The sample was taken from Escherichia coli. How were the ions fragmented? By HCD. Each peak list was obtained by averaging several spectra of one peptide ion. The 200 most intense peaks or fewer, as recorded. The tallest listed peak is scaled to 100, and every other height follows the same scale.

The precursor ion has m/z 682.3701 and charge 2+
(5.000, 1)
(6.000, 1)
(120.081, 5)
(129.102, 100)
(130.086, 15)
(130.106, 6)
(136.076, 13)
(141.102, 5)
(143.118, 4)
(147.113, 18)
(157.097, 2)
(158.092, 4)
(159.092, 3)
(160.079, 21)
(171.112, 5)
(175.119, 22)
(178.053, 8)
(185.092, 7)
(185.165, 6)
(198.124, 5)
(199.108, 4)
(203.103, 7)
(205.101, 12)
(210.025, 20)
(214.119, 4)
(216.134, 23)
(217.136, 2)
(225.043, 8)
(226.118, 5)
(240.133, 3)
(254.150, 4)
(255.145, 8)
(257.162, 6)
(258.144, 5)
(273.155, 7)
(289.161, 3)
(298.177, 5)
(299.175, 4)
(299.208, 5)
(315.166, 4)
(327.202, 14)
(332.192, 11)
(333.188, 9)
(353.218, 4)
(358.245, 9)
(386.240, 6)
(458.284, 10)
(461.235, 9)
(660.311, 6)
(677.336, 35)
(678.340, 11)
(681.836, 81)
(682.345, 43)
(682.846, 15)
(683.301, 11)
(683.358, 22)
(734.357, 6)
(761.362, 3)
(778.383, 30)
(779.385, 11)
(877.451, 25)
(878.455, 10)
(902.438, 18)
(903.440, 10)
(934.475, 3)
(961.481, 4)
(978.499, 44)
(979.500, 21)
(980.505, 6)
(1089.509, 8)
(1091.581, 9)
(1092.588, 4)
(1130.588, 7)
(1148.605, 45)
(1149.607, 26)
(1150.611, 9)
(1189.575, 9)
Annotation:
175.119 → y1
289.161 → y2
677.336 → y5
778.383 → y6
877.451 → y7
978.499 → y8
1091.581 → y9
1148.605 → y10
216.134 → b2
273.155 → b3
386.240 → b4
158.092 → y1-17
660.311 → y5-17
761.362 → y6-17
961.481 → y8-17
1130.588 → y10-18
198.124 → b2-18
199.108 → b2-17
255.145 → b3-18
358.245 → a4
143.118 → internal-GL-28
171.112 → internal-GL
298.177 → internal-VTP
299.208 → internal-KGL
461.235 → internal-VTPY
136.076 → imm(Y)
217.136 → b2 M+1
678.340 → y5 M+1
779.385 → y6 M+1
878.455 → y7 M+1
979.500 → y8 M+1
980.505 → y8 M+2
1092.588 → y9 M+1
1149.607 → y10 M+1
1150.611 → y10 M+2
Plausible peptides: {"SKGLTVTPYQNR": "99%"}
PTMs: none | Explained intensity: 44% | From protein: Uncharacterized oxidoreductase YhhX (yhhX, P46853) | Location: 114-125 | Order not fixed by the main ion series: S1-K2, P8-Q10